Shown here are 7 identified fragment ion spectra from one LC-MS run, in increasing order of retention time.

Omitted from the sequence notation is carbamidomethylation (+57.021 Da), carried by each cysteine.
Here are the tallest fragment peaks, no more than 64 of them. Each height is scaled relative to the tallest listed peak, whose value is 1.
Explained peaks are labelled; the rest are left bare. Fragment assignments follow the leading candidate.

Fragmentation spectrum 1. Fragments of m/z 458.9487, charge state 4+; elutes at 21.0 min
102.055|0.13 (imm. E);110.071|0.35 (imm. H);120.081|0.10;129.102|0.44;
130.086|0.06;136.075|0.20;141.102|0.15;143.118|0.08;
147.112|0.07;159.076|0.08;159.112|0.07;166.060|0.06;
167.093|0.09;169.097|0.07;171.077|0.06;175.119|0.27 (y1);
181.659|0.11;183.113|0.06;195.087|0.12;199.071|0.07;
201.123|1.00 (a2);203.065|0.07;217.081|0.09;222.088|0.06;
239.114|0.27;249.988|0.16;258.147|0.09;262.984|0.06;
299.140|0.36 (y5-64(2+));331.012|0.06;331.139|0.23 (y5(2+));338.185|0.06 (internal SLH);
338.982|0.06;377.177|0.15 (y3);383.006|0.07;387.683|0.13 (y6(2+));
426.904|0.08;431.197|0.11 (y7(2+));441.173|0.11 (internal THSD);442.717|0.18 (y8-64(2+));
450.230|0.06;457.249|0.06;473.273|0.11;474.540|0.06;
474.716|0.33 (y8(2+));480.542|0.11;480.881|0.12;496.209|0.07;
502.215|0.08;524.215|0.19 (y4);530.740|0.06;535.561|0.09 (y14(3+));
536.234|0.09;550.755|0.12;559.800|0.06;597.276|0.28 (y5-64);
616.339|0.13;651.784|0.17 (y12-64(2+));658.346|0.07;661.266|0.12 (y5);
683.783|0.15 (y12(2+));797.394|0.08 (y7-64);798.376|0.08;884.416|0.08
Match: DLTHSDSESSLHM(ox)SDR (99%)

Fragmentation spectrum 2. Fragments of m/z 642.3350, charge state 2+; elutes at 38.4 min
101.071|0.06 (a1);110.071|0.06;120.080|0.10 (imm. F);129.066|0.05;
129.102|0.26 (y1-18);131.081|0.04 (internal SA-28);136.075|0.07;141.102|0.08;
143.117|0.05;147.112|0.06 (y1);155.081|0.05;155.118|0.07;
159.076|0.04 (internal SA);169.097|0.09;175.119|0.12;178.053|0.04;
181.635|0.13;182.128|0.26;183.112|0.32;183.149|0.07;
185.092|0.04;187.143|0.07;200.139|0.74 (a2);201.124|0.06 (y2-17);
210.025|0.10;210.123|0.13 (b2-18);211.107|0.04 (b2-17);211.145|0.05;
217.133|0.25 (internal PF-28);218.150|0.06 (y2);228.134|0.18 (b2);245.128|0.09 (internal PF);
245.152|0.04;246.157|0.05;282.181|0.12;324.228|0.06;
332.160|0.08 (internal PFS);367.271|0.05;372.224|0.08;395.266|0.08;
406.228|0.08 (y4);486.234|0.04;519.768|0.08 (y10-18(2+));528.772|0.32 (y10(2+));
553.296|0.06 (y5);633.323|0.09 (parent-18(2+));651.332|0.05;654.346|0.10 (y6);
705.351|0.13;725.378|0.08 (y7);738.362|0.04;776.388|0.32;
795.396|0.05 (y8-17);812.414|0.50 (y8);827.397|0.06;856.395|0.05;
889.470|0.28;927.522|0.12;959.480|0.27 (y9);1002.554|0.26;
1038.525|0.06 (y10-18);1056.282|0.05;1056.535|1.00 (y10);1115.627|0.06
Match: QVPFSATFSTAK (99%)

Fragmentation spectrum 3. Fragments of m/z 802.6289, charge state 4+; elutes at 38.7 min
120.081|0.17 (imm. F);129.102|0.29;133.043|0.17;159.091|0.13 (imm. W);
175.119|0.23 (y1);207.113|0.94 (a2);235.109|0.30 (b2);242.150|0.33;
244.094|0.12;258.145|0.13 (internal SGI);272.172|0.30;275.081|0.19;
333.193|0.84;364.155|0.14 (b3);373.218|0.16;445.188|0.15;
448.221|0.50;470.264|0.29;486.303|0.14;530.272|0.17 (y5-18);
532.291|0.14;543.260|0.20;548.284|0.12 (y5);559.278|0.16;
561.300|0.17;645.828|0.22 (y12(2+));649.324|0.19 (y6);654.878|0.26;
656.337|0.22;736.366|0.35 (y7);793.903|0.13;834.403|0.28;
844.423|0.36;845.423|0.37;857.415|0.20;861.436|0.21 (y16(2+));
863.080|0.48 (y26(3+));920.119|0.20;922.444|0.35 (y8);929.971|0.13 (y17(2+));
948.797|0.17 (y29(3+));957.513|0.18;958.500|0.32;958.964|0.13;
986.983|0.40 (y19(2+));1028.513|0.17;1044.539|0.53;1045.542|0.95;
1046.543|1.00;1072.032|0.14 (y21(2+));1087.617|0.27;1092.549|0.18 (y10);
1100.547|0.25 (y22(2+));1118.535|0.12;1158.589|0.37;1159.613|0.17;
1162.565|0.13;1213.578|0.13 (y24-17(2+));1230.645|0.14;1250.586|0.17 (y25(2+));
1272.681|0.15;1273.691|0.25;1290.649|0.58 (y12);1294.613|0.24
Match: SFESGISGQDGGIGGHSSEKPTGLWSTASSQR (99%)
Likely co-fragmented peptide: LGCNISINEDITPR, charge 2, m/z 801.40; its peaks: 272.172 -> y2 | 373.218 -> y3 | 445.188 -> b4 | 486.303 -> y4 | 844.423 -> y7 | 1044.539 -> y9

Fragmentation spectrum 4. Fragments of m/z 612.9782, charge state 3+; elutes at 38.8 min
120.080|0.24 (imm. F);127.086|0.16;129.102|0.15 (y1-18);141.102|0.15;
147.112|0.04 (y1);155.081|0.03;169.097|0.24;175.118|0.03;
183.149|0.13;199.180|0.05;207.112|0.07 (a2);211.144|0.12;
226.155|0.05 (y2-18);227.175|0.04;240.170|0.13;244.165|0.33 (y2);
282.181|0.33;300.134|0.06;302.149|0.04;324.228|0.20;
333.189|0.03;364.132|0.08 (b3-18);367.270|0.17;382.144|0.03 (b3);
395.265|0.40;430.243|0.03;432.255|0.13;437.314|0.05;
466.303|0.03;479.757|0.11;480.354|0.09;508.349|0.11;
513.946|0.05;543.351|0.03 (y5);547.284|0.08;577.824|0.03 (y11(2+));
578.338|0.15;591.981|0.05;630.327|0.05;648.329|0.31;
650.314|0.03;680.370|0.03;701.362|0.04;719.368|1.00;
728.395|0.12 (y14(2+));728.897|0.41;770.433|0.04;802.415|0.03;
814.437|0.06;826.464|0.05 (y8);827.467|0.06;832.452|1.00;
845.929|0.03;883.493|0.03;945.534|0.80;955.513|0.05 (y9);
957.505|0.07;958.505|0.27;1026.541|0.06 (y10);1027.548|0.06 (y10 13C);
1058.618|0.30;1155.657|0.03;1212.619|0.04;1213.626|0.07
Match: FSM(ox)PGFKAEGPEVSLPK (90%)
Likely co-fragmented peptide: APILIATDVASR, charge 2, m/z 613.86; its peaks: 169.097 -> b2 | 175.118 -> y1 | 282.181 -> b3 | 333.189 -> y3 | 395.265 -> b4 | 432.255 -> y4 | 508.349 -> b5 | 547.284 -> y5 | 648.329 -> y6 | 719.368 -> y7 | 832.452 -> y8 | 945.534 -> y9 | 1058.618 -> y10

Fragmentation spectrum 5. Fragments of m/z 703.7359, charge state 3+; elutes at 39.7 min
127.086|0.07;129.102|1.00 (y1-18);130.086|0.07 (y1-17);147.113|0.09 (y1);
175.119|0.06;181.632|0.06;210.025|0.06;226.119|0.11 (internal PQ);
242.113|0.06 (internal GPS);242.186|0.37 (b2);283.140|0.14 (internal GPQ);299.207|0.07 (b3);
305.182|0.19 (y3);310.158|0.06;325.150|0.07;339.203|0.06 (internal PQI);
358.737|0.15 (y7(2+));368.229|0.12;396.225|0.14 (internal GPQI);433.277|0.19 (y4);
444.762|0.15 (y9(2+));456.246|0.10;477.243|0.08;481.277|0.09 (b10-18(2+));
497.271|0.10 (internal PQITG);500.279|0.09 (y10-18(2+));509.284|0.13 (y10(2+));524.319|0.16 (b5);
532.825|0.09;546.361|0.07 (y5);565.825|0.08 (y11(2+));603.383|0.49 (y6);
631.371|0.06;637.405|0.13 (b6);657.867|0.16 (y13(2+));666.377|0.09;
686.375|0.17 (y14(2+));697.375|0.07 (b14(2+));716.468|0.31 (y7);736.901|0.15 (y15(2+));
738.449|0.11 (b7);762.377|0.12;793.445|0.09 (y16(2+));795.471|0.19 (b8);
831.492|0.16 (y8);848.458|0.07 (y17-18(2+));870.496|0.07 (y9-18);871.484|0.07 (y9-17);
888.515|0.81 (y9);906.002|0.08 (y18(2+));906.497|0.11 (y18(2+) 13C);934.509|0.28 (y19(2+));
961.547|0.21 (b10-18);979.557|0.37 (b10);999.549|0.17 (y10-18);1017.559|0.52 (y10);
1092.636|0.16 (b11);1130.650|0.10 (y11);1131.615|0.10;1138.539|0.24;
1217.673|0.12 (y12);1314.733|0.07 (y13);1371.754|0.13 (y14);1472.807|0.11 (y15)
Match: LKGPQITGPSLEGDLGLKGTK (99%)

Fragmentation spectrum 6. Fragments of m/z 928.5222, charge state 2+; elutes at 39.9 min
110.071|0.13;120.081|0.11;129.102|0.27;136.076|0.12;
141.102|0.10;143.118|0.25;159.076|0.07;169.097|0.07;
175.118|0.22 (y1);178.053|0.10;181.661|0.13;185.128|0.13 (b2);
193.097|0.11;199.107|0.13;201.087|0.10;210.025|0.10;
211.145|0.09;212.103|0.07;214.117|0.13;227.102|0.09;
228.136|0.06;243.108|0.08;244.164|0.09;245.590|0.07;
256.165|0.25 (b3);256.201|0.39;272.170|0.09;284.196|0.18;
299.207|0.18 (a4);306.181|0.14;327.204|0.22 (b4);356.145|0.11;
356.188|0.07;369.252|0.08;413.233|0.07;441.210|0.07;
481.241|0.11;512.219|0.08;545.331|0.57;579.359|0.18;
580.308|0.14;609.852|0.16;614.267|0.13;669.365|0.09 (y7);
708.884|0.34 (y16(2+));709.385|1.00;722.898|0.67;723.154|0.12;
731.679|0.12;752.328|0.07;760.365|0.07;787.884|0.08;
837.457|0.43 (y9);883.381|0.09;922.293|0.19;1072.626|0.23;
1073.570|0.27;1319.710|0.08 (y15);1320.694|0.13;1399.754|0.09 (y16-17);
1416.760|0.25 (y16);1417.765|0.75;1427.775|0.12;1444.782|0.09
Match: LAAALPPSGAAVPAPPSGVGR (90%)

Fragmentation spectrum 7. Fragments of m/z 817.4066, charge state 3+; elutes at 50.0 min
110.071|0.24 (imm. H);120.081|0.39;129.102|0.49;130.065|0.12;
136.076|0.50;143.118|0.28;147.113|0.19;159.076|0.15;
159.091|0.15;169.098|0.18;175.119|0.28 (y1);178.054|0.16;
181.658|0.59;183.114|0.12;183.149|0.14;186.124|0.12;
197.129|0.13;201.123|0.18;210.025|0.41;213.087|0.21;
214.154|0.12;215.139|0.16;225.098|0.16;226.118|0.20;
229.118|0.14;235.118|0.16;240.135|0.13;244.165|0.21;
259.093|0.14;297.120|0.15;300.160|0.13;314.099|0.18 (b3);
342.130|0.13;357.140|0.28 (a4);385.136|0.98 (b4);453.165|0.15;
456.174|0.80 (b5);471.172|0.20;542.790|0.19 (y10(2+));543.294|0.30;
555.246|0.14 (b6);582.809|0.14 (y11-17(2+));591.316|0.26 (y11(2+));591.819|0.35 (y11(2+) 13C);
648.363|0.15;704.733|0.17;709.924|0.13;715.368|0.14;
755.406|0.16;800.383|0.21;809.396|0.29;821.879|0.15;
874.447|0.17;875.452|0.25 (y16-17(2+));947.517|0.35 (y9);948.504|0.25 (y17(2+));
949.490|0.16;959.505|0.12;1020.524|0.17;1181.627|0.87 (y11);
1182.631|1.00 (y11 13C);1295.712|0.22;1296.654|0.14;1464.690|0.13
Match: (pyro)-QSDAAVEEETILPHSSSVAEVLR (90%)

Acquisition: Organism of origin: Mus musculus. Conditions of this sample: material: keratinocytes; genotype: Cre-inducible TurboID-MAP3K1 transgenic. Enzyme used for proteolysis: trypsin. These are HCD spectra acquired on Orbitrap Eclipse.